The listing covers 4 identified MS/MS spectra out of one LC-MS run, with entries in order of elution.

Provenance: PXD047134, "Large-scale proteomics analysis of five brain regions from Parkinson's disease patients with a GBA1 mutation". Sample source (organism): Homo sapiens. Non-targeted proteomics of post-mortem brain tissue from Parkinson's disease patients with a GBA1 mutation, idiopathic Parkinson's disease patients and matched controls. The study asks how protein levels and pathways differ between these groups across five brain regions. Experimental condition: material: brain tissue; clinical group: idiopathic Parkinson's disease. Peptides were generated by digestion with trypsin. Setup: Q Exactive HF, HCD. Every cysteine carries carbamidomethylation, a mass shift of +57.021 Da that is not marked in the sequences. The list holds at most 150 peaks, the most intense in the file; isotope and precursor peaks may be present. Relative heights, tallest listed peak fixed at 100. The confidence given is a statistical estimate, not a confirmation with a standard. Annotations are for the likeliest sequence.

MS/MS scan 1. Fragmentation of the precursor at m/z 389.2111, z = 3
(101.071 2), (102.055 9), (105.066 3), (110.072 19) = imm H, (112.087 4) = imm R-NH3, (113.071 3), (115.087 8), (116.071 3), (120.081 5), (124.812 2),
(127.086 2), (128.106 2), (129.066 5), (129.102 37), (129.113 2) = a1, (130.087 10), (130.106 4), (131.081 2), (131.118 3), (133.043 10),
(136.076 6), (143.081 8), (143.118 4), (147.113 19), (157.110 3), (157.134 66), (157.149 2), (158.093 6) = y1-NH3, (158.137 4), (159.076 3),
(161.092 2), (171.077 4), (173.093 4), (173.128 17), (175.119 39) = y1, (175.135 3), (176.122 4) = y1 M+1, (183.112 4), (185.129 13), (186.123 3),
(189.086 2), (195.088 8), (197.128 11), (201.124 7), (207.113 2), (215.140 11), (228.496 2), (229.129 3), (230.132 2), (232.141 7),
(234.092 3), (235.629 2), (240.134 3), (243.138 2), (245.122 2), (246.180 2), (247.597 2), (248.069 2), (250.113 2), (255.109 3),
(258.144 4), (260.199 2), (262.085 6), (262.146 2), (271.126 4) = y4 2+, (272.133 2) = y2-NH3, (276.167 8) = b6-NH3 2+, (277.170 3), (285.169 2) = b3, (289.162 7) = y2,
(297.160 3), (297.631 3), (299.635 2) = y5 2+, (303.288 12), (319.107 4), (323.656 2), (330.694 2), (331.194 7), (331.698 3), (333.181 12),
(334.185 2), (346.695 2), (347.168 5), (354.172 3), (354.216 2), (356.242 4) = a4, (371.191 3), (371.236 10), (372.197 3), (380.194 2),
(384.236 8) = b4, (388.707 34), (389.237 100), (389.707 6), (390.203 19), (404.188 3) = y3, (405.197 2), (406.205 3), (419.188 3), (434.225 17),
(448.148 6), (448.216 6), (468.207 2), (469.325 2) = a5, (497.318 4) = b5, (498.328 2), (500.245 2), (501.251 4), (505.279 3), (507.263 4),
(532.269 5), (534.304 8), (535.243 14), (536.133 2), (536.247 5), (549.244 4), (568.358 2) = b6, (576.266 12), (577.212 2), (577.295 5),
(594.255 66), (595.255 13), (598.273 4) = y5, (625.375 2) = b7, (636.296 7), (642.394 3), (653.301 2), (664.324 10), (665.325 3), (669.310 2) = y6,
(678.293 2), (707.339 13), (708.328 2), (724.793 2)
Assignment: RAGVLAGHDNR
Confidence: 90%
Could also be: none close
PTMs: none
Elemental formula: C47H80N20O15
Precursor error: +0.2 ppm
Peptide ends: one end was not made by the enzyme

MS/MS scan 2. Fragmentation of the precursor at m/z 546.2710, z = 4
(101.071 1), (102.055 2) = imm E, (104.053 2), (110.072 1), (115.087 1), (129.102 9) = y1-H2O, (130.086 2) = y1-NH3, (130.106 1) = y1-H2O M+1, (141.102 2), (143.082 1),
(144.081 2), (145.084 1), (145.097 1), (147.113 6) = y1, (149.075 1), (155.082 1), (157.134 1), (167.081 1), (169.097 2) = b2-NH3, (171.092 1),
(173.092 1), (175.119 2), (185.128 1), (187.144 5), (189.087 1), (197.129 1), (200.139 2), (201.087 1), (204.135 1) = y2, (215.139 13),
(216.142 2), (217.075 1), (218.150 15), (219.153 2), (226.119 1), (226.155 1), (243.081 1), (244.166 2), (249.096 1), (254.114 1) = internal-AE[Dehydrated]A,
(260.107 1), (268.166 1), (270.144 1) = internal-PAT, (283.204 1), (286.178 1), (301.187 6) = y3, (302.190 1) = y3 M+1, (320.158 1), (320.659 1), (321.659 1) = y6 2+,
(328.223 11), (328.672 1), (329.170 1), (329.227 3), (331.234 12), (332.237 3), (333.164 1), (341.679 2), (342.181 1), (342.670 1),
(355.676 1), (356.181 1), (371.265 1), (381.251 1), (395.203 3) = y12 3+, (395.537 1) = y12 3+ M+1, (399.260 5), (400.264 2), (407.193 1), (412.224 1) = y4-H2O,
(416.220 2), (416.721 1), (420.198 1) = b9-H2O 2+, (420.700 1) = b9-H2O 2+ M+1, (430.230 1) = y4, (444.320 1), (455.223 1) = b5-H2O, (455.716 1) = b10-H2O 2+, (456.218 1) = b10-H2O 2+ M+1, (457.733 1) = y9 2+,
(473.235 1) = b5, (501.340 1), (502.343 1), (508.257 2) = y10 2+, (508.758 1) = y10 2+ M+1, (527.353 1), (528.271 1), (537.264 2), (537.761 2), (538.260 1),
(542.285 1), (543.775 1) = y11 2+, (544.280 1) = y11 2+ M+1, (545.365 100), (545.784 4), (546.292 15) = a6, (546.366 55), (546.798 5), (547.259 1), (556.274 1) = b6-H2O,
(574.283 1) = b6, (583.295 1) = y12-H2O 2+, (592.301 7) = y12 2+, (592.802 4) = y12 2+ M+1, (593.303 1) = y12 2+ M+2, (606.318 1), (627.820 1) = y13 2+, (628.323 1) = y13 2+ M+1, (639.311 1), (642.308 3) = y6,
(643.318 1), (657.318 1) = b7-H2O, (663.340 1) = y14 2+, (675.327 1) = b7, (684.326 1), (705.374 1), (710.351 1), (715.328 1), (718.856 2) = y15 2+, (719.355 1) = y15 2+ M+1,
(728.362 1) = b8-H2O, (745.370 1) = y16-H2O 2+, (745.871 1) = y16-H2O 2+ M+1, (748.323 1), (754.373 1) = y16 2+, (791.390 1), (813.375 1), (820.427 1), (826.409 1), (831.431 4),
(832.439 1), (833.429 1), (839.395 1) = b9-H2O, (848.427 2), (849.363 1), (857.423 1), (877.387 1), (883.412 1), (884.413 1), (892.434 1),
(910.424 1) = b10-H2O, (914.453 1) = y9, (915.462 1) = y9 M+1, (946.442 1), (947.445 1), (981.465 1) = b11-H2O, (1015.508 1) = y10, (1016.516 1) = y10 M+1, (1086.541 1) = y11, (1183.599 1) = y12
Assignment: KGEGTTTAE[Dehydrated]AAPATGSKPDEPGK
Confidence: 85%
Could also be: none close
PTMs: dehydration on E9
Elemental formula: C91H148N26O36
Precursor error: -0.0 ppm

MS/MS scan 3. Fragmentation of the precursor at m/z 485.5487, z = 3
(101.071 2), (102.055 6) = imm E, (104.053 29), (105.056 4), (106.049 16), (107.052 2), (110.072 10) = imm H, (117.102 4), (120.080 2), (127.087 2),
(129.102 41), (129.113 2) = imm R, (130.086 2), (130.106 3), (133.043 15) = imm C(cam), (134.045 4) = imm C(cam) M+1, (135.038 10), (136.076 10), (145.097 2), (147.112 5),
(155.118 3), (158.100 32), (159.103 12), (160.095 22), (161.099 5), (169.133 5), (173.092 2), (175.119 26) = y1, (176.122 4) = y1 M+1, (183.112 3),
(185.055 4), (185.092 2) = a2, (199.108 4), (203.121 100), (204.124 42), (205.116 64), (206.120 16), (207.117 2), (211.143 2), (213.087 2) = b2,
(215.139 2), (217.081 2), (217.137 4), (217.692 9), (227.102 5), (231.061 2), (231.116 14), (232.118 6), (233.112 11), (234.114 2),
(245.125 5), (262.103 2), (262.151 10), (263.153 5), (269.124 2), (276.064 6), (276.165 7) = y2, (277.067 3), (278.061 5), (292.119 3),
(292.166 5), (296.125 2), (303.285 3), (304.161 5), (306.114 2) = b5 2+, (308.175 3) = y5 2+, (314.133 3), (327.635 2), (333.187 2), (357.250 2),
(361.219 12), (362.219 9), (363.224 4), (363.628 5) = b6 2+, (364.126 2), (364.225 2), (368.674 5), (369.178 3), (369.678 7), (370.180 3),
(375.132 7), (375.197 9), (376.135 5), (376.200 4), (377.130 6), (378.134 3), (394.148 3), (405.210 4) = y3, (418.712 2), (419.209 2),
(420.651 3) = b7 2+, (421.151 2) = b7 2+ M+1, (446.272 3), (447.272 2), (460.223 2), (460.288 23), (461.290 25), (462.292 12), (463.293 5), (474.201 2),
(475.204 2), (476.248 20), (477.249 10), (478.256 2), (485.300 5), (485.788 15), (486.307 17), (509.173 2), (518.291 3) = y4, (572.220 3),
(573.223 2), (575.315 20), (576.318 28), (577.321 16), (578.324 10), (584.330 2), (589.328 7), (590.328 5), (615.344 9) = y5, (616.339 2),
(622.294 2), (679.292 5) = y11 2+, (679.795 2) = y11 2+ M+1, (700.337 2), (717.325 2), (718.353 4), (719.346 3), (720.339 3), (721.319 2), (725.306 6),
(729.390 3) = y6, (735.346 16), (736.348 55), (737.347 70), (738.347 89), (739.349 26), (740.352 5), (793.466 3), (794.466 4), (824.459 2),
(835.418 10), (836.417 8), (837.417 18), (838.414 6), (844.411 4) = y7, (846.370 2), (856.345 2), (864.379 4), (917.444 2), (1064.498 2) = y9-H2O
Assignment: PDCTHDNPLETR
Confidence: 90%
Could also be: none close
PTMs: only the fixed ones
Elemental formula: C58H91N19O23S
Precursor error: -0.9 ppm
Peptide ends: one end was not made by the enzyme

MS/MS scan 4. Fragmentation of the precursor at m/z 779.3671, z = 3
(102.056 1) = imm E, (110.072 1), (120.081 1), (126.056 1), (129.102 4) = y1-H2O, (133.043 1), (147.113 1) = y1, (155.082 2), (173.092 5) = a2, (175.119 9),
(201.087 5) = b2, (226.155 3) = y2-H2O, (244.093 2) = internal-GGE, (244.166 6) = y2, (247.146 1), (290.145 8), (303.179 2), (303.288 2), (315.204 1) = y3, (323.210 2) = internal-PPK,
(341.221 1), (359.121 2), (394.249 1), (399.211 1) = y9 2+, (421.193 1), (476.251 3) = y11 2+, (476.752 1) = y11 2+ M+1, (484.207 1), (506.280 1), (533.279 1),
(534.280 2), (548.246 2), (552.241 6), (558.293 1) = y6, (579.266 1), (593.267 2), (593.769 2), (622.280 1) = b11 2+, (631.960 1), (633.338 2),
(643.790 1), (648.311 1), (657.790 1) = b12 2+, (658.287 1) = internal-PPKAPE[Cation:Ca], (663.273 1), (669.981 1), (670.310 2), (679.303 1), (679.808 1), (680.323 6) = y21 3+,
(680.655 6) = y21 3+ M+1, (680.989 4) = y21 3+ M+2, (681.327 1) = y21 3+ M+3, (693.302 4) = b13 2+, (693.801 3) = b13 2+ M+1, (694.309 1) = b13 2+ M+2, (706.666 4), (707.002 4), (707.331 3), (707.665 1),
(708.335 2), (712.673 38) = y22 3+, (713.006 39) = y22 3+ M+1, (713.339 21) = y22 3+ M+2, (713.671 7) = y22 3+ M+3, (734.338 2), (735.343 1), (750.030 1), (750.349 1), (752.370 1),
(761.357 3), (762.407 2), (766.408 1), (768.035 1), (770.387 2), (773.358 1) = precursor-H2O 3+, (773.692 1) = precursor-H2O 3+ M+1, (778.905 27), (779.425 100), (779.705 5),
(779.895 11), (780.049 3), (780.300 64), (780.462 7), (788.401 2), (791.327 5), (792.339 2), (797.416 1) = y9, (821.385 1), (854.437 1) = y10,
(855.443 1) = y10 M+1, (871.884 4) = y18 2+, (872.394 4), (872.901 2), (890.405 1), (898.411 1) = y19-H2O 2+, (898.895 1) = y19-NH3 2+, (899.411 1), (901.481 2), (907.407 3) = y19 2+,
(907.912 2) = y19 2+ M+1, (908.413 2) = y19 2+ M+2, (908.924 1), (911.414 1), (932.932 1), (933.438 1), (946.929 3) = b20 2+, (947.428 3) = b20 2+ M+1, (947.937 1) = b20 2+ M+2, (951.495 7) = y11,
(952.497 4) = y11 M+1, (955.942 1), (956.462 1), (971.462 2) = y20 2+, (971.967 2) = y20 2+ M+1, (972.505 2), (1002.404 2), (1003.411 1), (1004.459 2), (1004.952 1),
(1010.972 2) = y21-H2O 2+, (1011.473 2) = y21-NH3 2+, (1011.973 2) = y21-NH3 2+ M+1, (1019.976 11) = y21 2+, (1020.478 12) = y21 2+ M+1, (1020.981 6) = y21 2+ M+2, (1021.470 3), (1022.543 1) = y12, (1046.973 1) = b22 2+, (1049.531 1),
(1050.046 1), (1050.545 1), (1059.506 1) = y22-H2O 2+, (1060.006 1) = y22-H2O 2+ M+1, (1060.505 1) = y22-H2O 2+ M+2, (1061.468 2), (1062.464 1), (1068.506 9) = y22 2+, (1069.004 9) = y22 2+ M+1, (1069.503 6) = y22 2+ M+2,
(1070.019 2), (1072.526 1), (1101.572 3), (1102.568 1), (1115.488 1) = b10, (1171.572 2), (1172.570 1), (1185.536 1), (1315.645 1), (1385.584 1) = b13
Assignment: AEPPKAPEQEQAAPGPAAGGEAPK, carrying a calcium ion in place of two protons (+37.947 Da) at an undetermined site
Confidence: 90%
Could also be: none close